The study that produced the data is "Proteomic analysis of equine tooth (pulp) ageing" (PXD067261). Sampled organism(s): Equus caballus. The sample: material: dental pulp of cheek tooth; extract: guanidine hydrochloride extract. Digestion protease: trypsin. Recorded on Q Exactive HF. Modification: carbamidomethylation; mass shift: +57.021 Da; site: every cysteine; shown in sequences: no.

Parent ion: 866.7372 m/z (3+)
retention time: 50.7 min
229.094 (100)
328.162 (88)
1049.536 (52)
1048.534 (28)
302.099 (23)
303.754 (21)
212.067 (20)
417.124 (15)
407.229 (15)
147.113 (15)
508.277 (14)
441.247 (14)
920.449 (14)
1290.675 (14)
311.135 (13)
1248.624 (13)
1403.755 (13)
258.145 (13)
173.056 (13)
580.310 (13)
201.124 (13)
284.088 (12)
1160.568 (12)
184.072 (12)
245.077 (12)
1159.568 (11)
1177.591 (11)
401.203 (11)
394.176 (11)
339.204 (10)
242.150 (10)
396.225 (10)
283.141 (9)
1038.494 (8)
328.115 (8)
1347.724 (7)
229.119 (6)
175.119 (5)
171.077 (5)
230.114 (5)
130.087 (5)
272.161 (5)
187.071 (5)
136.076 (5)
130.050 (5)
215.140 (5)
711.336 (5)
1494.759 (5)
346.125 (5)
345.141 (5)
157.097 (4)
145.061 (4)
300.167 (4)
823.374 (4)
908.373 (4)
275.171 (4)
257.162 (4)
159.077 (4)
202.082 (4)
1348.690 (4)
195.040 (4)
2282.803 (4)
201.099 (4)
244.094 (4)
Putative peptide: DGEDLTQDTEFVATRPAGDGTFQK
How sure: 0.90
Modified residues: none | Chemical formula: C110H168N30O43 | Error: +0.6 ppm | Bond coverage: 11 of 23 | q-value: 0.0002 | Observed mass: 2597.190 Da
Annotation:
m/z 147.113: y1
m/z 275.171: y2
m/z 580.310: y5
m/z 920.449: y9
m/z 1177.591: y11
m/z 1248.624: y12
m/z 1347.724: y13
m/z 1494.759: y14
m/z 173.056: b2
m/z 302.099: b3
m/z 417.124: b4
m/z 130.087: y1-NH3
m/z 257.162: y2-H2O
m/z 258.145: y2-NH3
m/z 1159.568: y11-H2O
m/z 1160.568: y11-NH3
m/z 284.088: b3-H2O
m/z 145.061: a2
m/z 244.094: int(AGD)
m/z 272.161: int(VAT)
m/z 328.115: int(DTE-H2O)
m/z 345.141: int(TQD)
m/z 346.125: int(DTE)